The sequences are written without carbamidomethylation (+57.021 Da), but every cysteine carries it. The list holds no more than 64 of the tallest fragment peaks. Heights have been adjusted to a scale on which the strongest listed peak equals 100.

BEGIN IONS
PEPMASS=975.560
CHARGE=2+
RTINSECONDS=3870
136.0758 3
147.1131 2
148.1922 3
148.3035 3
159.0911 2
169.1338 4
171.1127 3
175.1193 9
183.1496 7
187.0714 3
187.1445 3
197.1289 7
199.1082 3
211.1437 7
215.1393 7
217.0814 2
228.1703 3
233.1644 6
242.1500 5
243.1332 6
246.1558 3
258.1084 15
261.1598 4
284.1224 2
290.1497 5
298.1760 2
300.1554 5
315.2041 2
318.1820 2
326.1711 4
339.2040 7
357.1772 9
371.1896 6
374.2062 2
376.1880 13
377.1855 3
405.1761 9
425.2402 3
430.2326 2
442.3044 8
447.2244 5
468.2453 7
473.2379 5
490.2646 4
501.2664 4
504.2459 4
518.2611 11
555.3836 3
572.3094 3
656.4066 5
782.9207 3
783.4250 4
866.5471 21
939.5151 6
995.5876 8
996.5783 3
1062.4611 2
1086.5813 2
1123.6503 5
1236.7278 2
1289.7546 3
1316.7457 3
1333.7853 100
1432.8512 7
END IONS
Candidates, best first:
- FLDAAVPLQEPLPVTLAR [near certain]
Calculated mass: 1949.0986 Da
Intensity explained: 72%
Cleavages seen: 12 of 17
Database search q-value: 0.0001
Observed mass: 1949.105 Da
Assignments: VP-CO internal = 169.1338, AV internal = 171.1127, y1 = 175.1193, PL-CO internal = 183.1496, DA internal = 187.0714, TL-CO internal = 187.1445, VP internal = 197.1289, PL internal = 211.1437, TL internal = 215.1393, a2 = 233.1644, LQ internal = 242.1500, y2 = 246.1558, QE internal = 258.1084, b2 = 261.1598, PVT internal = 298.1760, LDA internal = 300.1554, PLQ internal = 339.2040, DAAV internal = 357.1772, LQE internal = 371.1896, b3 = 376.1880, b4 = 447.2244, PLQE internal = 468.2453, a5 = 490.2646, b5 = 518.2611, y6 = 656.4066, y8 = 866.5471, y9 = 995.5876, y10 = 1123.6503, y11 = 1236.7278, y12-NH3 = 1316.7457, y12 = 1333.7853, y13 = 1432.8512

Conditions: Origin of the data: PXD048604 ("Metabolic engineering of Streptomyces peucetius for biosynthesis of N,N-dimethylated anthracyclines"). The analysed material came from Streptomyces peucetius subsp. caesius. The proteins had been digested by trypsin. The peptide ions were fragmented by HCD; the mass spectrometer was Q Exactive HF.